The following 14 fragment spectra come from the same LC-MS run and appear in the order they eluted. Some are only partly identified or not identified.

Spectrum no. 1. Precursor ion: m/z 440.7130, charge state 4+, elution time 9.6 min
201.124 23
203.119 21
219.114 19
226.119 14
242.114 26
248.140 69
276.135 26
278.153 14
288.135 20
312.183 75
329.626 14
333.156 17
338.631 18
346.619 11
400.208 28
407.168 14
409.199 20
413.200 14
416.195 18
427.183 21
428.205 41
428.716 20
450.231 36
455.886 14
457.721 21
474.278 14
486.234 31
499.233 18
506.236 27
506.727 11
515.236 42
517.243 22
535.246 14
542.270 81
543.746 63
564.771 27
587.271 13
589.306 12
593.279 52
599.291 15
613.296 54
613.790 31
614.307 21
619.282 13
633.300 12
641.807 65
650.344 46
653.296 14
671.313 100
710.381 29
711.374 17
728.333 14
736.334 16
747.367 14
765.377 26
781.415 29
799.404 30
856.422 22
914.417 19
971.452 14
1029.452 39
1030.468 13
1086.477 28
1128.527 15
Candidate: (cam)-AFGTTPVDDKETEHR [0.55]
Precursor neutral mass: 1758.823 Da
Assignments: 312.183 y2; 542.270 y4; 671.313 y5; 799.404 y6; 400.208 y6++; 457.721 y7++; 1029.452 y8; 515.236 y8++; 1128.527 y9; 564.771 y9++; 613.296 y10++; 409.199 y10+++; 276.135 b2; 333.156 b3; 535.246 b5; 653.296 y5-H2O; 506.236 y8-H2O++; 506.727 y8-NH3++; 416.195 b4-H2O; 517.243 b5-H2O; 248.140 a2; 427.183 internal PVDD

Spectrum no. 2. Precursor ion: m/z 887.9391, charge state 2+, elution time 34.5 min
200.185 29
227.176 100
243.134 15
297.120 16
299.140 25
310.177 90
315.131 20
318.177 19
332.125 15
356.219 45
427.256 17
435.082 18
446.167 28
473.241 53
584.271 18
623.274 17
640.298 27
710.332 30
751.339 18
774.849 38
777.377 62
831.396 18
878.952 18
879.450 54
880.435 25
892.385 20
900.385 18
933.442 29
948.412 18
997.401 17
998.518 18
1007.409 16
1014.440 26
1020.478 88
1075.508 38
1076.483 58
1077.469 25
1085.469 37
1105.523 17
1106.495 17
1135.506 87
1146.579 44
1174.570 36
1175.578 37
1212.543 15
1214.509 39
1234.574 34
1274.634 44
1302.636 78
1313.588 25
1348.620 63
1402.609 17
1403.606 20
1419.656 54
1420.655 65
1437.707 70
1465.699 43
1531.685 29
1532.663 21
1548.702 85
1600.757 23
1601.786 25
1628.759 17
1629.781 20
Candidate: LIEANVDSPNVQYYK with a sodium ion in place of a proton (+21.982 Da) (unlocalised) [0.90]
Precursor neutral mass: 1773.864 Da
Assignments: 310.177 y2; 473.241 y3; 1135.506 y9; 1234.574 y10; 1348.620 y11; 1419.656 y12; 710.332 y12++; 1548.702 y13; 774.849 y13++; 831.396 y14++; 227.176 b2; 356.219 b3; 427.256 b4; 777.377 b7; 1075.508 b10; 1174.570 b11; 1302.636 b12; 1465.699 b13; 1628.759 b14; 584.271 y4-NH3; 1146.579 a11; 1274.634 a12; 1437.707 a13; 1600.757 a14; 243.134 internal IE; 297.120 internal EAN-H2O; 315.131 internal EAN; 1175.578 b11 iso1; 1420.655 y12 iso1

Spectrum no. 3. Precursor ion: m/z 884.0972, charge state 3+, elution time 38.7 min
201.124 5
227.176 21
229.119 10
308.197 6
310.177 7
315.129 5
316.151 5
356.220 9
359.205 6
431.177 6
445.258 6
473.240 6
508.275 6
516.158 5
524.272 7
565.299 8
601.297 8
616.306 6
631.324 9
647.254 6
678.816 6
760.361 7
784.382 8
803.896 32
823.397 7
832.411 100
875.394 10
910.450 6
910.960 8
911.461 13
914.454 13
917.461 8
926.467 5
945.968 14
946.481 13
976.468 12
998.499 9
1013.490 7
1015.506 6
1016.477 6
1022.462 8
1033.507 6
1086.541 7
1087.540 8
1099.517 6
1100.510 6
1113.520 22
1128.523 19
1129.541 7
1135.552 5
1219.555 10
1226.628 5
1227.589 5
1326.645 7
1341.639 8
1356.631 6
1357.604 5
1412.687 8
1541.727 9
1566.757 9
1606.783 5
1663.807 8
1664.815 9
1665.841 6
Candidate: LDSDSEIAGVPPLHADGPGE(cam)AGPYTK [0.60]; LDSDSEIAGVPPLHAD(cam)GPGEAGPYTK [0.10]
Precursor neutral mass: 2649.270 Da
Assignments, taking the likeliest candidate: 508.275 y4; 565.299 y5; 976.468 y9; 1033.507 y10; 1219.555 y12; 1356.631 y13; 678.816 y13++; 1566.757 y15; 1663.807 y16; 832.411 y16++; 910.450 y18++; 945.968 y19++; 229.119 b2; 316.151 b3; 431.177 b4; 647.254 b6; 1016.477 y10-NH3; 823.397 y16-H2O++; 201.124 a2; 308.197 internal PPL; 315.129 internal GE(cam)A; 445.258 internal PPLH; 631.324 internal PPLHAD; 910.960 y18++ iso1; 911.461 y18++ iso2; 1664.815 y16 iso1

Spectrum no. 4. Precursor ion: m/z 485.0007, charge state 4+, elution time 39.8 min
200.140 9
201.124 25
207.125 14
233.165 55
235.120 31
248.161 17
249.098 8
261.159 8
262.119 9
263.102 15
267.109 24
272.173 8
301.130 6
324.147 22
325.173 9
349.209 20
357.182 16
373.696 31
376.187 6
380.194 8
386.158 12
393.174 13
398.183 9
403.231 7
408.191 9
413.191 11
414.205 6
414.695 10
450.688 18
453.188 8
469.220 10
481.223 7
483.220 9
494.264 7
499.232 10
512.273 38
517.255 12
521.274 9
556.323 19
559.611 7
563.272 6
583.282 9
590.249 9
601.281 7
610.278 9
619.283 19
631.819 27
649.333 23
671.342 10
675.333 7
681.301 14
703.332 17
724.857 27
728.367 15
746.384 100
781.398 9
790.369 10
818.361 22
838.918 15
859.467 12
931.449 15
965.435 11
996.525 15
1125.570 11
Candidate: LFN(deam)LWHEHLPHYTTK [0.99]
Molecular formula: C93H129N23O23
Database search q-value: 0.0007
Precursor neutral mass: 1935.974 Da
Assignments: 248.161 y2; 349.209 y3; 512.273 y4; 649.333 y5; 325.173 y5++; 746.384 y6; 373.696 y6++; 859.467 y7; 996.525 y8; 1125.570 y9; 631.819 y10++; 724.857 y11++; 781.398 y12++; 521.274 y12+++; 838.918 y13++; 559.611 y13+++; 261.159 b2; 376.187 b3; 494.264 y4-H2O; 728.367 y6-H2O; 233.165 a2; 207.125 internal PH-CO; 235.120 internal PH; 249.098 internal HE-H2O; 263.102 internal FN(deam); 267.109 internal HE; 301.130 internal HY; 324.147 internal WH; 380.194 internal EHL; 398.183 internal PHY; 453.188 internal WHE; 499.232 internal PHYT; 517.255 internal HEHL; 590.249 internal WHEH

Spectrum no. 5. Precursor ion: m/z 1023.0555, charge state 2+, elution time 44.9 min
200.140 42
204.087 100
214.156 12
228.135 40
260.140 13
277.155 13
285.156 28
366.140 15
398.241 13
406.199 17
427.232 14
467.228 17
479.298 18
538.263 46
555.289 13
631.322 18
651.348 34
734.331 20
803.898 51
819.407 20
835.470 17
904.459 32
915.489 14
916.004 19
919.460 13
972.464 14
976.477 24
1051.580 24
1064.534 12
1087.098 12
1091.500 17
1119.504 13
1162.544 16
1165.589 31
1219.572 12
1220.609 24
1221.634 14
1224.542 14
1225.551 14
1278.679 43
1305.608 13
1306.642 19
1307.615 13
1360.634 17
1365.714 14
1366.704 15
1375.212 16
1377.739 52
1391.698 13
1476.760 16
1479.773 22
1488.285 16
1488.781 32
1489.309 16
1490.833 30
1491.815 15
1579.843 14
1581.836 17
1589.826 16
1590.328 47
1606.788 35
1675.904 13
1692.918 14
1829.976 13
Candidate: QLQNAIVLTNDLAGDK(cam)FK [0.70]
Precursor neutral mass: 2044.096 Da
Assignments: 479.298 y3; 651.348 y5; 835.470 y7; 1064.534 y9; 1165.589 y10; 1278.679 y11; 1377.739 y12; 1490.833 y13; 1675.904 y15; 555.289 b5; 277.155 y2-NH3; 631.322 y11-NH3++; 467.228 b4-NH3; 538.263 b5-NH3; 214.156 a2; 398.241 internal NAIV; 427.232 internal LQNA

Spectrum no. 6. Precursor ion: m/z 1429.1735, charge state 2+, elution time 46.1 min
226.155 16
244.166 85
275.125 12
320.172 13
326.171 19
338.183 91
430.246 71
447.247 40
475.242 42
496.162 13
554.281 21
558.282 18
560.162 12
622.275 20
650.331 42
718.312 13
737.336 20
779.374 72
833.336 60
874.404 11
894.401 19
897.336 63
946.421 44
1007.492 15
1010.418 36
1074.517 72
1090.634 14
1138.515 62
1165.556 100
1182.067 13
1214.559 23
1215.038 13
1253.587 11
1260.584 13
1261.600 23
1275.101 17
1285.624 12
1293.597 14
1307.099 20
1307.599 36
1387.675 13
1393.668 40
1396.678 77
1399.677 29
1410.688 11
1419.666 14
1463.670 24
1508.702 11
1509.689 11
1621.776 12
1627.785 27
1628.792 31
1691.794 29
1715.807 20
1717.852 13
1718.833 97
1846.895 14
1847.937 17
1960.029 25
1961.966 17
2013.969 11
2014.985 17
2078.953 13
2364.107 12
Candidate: LSHHM(ox)C(cam)DLKPLDLDGTLDEGYWPK picked at isotope +1 [0.99]
Molecular formula: C126H190N32O40S2
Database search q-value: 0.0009
Precursor neutral mass: 2856.332 Da (M+1 peak)
Assignments: 244.166 y2; 430.246 y3; 650.331 y5; 779.374 y6; 894.401 y7; 1007.492 y8; 1165.556 y10; 1393.668 y12; 1508.702 y13; 1621.776 y14; 1718.833 y15; 338.183 b3; 475.242 b4; 622.275 b5; 897.336 b7; 1010.418 b8; 1138.515 b9; 1463.670 b12; 1691.794 b14; 1307.099 b22++; 226.155 y2-H2O; 2364.107 y20-H2O; 320.172 b3-H2O; 558.282 b5-CH4SO; 718.312 b6-CH4SO; 833.336 b7-CH4SO; 946.421 b8-CH4SO; 1074.517 b9-CH4SO; 1399.677 b12-CH4SO; 1627.785 b14-CH4SO; 2013.969 b18-CH4SO; 447.247 a4; 1396.678 parent-CH4SO++; 1419.666 parent-H2O++; 275.125 internal HH; 326.171 internal PLD; 554.281 internal PLDLD; 560.162 internal HM(ox)C(cam)D; 1307.599 b22++ iso1; 1628.792 b14-CH4SO iso1; 2014.985 b18-CH4SO iso1

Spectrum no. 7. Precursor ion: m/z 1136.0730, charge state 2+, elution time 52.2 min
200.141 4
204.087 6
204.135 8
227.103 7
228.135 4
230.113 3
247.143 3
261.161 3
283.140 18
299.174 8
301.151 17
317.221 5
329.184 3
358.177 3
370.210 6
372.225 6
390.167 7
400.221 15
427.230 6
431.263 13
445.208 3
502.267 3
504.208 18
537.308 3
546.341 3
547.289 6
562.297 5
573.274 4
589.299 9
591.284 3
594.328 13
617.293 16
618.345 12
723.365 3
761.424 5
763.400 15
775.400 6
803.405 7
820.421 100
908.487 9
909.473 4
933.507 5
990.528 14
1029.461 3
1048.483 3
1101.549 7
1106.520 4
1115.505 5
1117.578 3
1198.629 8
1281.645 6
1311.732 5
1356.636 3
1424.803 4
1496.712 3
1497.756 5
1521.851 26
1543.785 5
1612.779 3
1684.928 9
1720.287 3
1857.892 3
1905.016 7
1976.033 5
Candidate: unidentified
Precursor neutral mass: 2270.131 Da

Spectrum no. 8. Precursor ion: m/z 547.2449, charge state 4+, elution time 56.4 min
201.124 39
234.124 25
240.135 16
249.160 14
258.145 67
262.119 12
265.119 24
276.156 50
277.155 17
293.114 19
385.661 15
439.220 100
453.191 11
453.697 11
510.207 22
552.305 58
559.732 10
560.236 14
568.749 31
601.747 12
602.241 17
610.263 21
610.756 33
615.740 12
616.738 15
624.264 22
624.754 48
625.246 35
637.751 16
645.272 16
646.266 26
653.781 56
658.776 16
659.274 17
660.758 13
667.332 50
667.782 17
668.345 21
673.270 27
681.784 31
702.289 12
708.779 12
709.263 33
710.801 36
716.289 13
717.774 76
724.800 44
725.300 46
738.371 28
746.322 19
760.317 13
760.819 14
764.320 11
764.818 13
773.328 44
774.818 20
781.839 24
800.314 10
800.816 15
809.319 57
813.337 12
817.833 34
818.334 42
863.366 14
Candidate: no peptide assigned
Precursor neutral mass: 2184.950 Da

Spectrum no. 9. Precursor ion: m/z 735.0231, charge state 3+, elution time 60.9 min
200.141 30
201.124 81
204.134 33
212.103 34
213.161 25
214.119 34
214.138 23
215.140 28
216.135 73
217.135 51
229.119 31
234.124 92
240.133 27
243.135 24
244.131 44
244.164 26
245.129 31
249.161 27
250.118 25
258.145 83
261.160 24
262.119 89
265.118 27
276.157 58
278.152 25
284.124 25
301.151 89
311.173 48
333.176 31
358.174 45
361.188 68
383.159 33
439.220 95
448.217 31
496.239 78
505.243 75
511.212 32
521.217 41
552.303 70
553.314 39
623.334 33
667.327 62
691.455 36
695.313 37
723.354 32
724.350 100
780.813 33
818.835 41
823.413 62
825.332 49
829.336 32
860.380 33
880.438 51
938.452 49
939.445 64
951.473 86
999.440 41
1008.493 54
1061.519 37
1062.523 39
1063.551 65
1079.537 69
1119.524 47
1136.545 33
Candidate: (cam)-SVNFVGNYWQANVDLYEK [0.70]
Precursor neutral mass: 2202.047 Da
Assignments: 276.157 y2; 439.220 y3; 552.303 y4; 667.327 y5; 880.438 y7; 951.473 y8; 1079.537 y9; 244.131 b2; 358.174 b3; 505.243 b4; 938.452 b8; 258.145 y2-H2O; 1061.519 y9-H2O; 1062.523 y9-NH3; 216.135 a2; 361.188 internal VNF; 521.217 internal GNYW

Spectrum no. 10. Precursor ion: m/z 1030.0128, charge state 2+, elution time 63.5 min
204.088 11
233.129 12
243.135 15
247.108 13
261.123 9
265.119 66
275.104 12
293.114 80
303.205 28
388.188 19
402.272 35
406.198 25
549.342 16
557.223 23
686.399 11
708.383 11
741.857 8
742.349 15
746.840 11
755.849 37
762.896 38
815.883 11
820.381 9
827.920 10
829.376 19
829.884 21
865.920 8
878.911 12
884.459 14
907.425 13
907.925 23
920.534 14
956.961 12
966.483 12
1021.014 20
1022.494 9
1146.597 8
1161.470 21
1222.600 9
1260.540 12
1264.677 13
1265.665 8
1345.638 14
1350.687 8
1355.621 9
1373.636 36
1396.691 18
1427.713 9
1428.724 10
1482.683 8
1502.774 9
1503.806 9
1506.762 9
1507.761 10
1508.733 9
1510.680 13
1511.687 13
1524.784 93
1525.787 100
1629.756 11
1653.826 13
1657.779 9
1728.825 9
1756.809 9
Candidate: EYLEPYTQDVLHFVGVK and a sodium ion in place of a proton (+21.982 Da), position not fixed by the fragments [0.90]
Precursor neutral mass: 2058.011 Da
Assignments: 303.205 y3; 402.272 y4; 549.342 y5; 686.399 y6; 1264.677 y11; 1427.713 y12; 1524.784 y13; 762.896 y13++; 1653.826 y14; 293.114 b2; 406.198 b3; 1161.470 b9; 1260.540 b10; 1373.636 b11; 1510.680 b12; 755.849 b12++; 1657.779 b13; 829.376 b13++; 1756.809 b14; 878.911 b14++; 907.425 b15++; 956.961 b16++; 1146.597 y10-NH3; 1506.762 y13-H2O; 1507.761 y13-NH3; 275.104 b2-H2O; 388.188 b3-H2O; 1355.621 b11-H2O; 746.840 b12-H2O++; 820.381 b13-H2O++; 265.119 a2; 1345.638 a11; 1482.683 a12; 1629.756 a13; 1728.825 a14; 1021.014 parent-H2O++; 233.129 internal PY-CO; 243.135 internal LE; 261.123 internal PY; 829.884 b13++ iso1; 907.925 b15++ iso1; 1428.724 y12 iso1; 1511.687 b12 iso1; 1525.787 y13 iso1

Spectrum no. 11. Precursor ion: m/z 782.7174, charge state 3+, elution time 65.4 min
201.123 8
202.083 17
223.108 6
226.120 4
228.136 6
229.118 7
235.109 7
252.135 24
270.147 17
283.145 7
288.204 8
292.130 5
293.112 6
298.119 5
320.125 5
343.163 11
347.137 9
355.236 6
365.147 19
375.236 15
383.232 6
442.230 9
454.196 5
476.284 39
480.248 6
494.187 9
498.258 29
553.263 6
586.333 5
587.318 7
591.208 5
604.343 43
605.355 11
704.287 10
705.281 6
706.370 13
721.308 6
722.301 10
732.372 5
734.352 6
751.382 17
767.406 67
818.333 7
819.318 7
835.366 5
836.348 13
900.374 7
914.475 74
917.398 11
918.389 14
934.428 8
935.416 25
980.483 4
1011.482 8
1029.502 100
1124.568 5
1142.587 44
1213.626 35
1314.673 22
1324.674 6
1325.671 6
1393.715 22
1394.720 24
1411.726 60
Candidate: NSYEN(deam)LNVPTALDFYQTSLR [0.80]; NSYENLN(deam)VPTALDFYQTSLR [0.10]
Precursor neutral mass: 2345.130 Da
Assignments, taking the likeliest candidate: 288.204 y2; 375.236 y3; 476.284 y4; 604.343 y5; 767.406 y6; 914.475 y7; 1029.502 y8; 1142.587 y9; 1213.626 y10; 1314.673 y11; 1411.726 y12; 706.370 y12++; 202.083 b2; 365.147 b3; 494.187 b4; 722.301 b6; 836.348 b7; 935.416 b8; 586.333 y5-H2O; 587.318 y5-NH3; 1124.568 y9-H2O; 1393.715 y12-H2O; 347.137 b3-H2O; 591.208 b5-H2O; 704.287 b6-H2O; 705.281 b6-NH3; 818.333 b7-H2O; 819.318 b7-NH3; 917.398 b8-H2O; 918.389 b8-NH3; 201.123 internal SL; 228.136 internal LN; 229.118 internal N(deam)L; 252.135 internal PTA-H2O; 270.147 internal PTA; 292.130 internal YQ; 293.112 internal YE; 343.163 internal N(deam)LN; 383.232 internal PTAL; 442.230 internal N(deam)LNV; 498.258 internal PTALD; 1394.720 y12-H2O iso1

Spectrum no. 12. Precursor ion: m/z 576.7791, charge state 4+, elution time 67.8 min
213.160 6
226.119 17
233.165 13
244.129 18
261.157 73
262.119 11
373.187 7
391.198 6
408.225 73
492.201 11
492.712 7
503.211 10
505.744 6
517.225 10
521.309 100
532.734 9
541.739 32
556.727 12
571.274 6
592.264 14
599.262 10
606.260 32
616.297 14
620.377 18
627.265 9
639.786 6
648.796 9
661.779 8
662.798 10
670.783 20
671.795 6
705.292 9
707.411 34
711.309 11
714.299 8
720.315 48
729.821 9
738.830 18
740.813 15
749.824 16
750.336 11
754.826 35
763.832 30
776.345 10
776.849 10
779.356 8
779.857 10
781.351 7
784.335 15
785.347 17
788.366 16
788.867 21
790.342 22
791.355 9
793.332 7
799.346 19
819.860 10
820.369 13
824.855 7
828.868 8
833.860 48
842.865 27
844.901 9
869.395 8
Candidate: VSSDNLLVTDEIDSASVLFNK with a calcium ion in place of two protons (+37.947 Da) (unlocalised) [0.40]
Precursor neutral mass: 2303.087 Da
Assignments: 261.157 y2; 408.225 y3; 521.309 y4; 620.377 y5; 707.411 y6; 738.830 y13++; 788.366 y14++; 844.901 y15++; 503.211 b5; 616.297 b6; 244.129 y2-NH3; 391.198 y3-NH3; 729.821 y13-H2O++; 779.356 y14-H2O++; 779.857 y14-NH3++; 599.262 b6-NH3; 788.867 y14++ iso1

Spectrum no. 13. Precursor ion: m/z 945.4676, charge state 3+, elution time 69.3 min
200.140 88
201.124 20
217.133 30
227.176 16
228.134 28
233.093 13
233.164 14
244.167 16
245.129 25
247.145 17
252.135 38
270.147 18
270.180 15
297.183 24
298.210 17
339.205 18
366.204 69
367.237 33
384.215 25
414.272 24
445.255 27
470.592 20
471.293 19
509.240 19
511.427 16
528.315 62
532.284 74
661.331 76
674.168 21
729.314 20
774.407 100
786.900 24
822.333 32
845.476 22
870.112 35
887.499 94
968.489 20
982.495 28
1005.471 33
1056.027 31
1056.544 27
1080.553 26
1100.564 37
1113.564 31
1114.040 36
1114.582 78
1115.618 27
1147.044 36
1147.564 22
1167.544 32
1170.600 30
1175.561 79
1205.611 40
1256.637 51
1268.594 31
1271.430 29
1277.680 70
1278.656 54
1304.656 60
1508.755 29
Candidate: ALLSVGGDADNDDANKYNLLLESAQAR picked at isotope +1 [0.40]; ALLSVGGDADNDDANKYN(deam)LLLESAQAR [0.30]; ALLSVGGDADN(deam)DDANKYNLLLESAQAR [0.05]; ALLSVGGDADNDDAN(deam)KYNLLLESAQAR [0.05]
Precursor neutral mass: 2833.381 Da (M+1 peak)
Assignments, taking the likeliest candidate: 445.255 y4; 532.284 y5; 661.331 y6; 774.407 y7; 887.499 y8; 1277.680 y11; 1147.044 y21++; 1175.561 y22++; 1268.594 y24++; 298.210 b3; 367.237 b4-H2O

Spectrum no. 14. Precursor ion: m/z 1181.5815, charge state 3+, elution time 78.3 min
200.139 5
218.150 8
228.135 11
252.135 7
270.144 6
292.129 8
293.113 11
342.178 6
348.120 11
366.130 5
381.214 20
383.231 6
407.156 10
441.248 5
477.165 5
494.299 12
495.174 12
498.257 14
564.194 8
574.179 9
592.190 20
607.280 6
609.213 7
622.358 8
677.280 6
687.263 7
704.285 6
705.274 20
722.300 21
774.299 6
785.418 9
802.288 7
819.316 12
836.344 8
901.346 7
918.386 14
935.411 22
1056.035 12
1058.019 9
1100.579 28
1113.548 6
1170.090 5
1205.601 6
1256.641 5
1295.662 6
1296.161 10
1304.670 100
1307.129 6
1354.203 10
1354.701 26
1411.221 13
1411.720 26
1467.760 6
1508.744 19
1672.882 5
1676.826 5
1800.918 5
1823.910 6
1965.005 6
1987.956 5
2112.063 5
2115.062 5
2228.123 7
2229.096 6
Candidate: N(deam)SYENLNVPTALDFYQTSLRDPAFYQLYAK [0.95]
Molecular formula: C163H236N38O51
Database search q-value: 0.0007
Precursor neutral mass: 3541.723 Da
Assignments: 218.150 y2; 381.214 y3; 494.299 y4; 622.358 y5; 785.418 y6; 1100.579 y9; 1672.882 y14; 1800.918 y15; 1056.035 y17++; 1113.548 y18++; 1170.090 y19++; 1205.601 y20++; 1304.670 y22++; 1354.203 y23++; 1411.221 y24++; 1467.760 y25++; 366.130 b3; 495.174 b4; 609.213 b5; 722.300 b6; 836.344 b7; 935.411 b8; 200.139 y2-H2O; 1295.662 y22-H2O++; 348.120 b3-H2O; 477.165 b4-H2O; 592.190 b5-NH3; 704.285 b6-H2O; 705.274 b6-NH3; 819.316 b7-NH3; 918.386 b8-NH3; 228.135 internal NL; 252.135 internal PTA-H2O; 270.144 internal PTA; 292.129 internal YQ; 293.113 internal YE; 342.178 internal NLN; 383.231 internal PTAL; 407.156 internal YEN; 441.248 internal NLNV; 498.257 internal PTALD; 1296.161 y22-H2O++ iso1; 1354.701 y23++ iso1; 1411.720 y24++ iso1

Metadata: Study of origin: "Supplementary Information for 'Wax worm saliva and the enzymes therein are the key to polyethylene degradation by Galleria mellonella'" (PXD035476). Biological source: Galleria mellonella. Saliva diluted in Tris-Cl/NaCl/DTT/glycerol buffer; tryptic peptides separated on Easy-nLC 1000 with PepMap C18 (15 cm), 60 min gradient; Q Exactive HF, data-dependent top-15 HCD, positive mode; Sequest/Proteome Discoverer search. Experimental condition: material: saliva; time: larva; medium: beeswax. Protease for the digest: trypsin. The measurements were made on Q Exactive HF.